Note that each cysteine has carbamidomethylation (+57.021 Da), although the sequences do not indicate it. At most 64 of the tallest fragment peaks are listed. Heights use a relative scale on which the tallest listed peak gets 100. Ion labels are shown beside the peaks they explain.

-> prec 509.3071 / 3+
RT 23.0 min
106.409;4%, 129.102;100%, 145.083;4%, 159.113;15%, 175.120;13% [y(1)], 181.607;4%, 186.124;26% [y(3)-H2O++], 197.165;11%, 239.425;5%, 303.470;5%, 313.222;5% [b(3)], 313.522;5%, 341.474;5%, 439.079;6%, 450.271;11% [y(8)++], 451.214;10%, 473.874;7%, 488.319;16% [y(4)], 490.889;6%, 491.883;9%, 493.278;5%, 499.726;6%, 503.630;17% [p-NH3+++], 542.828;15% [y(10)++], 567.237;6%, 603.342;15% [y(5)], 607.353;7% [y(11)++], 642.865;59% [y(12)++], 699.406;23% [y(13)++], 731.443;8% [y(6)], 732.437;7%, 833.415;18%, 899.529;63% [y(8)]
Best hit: KIAEGKPAKDVLTR
Estimated confidence: very high
Mods: none | Molecular formula: C67H120N20O20 | Calculated mass: 1524.8988 Da | Bond coverage: 9 of 13 | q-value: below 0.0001 | From protein: Alkaline phosphatase 4 (BATR1942_02305, A0ABM5LUH3) | Position in protein: 360-373 | Organism: Bacillus atrophaeus

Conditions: organism=Bacillus atrophaeus ATCC 9372. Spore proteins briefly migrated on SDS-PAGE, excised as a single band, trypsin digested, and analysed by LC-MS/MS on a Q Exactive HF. The sample: strain: ATCC 9372; material: spores; extract: SDS-PAGE single band, trypsin digest. The peptides result from digestion with trypsin. Instrument for these spectra: Q Exactive HF.